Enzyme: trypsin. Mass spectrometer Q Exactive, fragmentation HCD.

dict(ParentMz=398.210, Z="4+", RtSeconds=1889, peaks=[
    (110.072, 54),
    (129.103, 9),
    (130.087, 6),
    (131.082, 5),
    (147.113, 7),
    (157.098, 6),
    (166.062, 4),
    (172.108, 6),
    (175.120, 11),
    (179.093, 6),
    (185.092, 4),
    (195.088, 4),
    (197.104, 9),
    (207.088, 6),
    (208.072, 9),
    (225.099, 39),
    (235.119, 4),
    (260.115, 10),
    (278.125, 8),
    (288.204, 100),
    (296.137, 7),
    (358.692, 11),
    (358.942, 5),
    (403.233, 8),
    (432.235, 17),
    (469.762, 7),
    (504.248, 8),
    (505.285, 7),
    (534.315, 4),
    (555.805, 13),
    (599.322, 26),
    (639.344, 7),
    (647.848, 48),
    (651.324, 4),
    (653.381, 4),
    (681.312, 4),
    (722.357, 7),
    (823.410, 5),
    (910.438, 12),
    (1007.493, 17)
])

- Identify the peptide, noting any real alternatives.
  1. ASHPSTAERHLDLR: 0.99

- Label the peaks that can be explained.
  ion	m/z
imm. H	110.072
a2	131.082
internal PS-CO	157.098
y1	175.120
internal PS	185.092
internal SH-CO	197.104
internal SH-H2O	207.088
internal SH	225.099
internal HP	235.119
b3-H2O	278.125
y2	288.204
b3	296.137
y12++++	358.692
y12++++ isotope	358.942
y3	403.233
y11+++	432.235
y7++	469.762
y8++	505.285
y9++	555.805
y10++	599.322
y11++	647.848
y5	653.381